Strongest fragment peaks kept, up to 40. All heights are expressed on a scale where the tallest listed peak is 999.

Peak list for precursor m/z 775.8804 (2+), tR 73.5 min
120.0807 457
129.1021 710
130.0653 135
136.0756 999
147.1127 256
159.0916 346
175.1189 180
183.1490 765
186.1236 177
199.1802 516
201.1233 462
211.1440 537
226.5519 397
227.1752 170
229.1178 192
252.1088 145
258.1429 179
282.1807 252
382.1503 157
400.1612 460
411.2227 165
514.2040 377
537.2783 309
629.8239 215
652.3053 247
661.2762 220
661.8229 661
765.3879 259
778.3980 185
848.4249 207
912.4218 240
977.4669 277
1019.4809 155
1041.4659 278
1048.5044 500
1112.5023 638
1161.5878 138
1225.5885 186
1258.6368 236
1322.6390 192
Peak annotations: {"661.8229": "y11²⁺", "1112.5023": "y9", "1048.5044": "y9-CH4SO", "201.1233": "a2", "120.0807": "imm. F", "537.2783": "y4", "1041.4659": "y8", "977.4669": "y8-CH4SO", "765.3879": "y6", "282.1807": "int. PLA", "652.3053": "y5", "912.4218": "y7", "1258.6368": "y11-CH4SO", "629.8239": "y11-CH4SO²⁺", "848.4249": "y7-CH4SO", "1322.6390": "y11", "229.1178": "b2", "1225.5885": "y10", "175.1189": "y1", "411.2227": "int. PLAE", "1161.5878": "y10-CH4SO"}
Rank 1: EVPLAEM[Oxidation]LDFQSR, very high, 99%
Chemical formula: C67H107N17O23S | Theoretical neutral mass: 1549.7446 Da | Precursor mass error: +1.0 ppm | Explained intensity: 48% | Backbone bonds with an ion: 9 of 12 | Source protein: Elongation factor G (Ferpe_0029, H9U9J8) | Location: 630-642 | Organism: Fervidobacterium pennivorans | Measured neutral mass: 1549.746 Da | Peptide ends: one end was not made by the enzyme | Order not shown by the fragments: E1-V2, F10-S12

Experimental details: Taxon: Fervidobacterium pennivorans DSM 9078. Conditions of this sample: strain: DSM 9078; genome: CP003260. Digest: trypsin. The mass spectrometer was Orbitrap Exploris 480.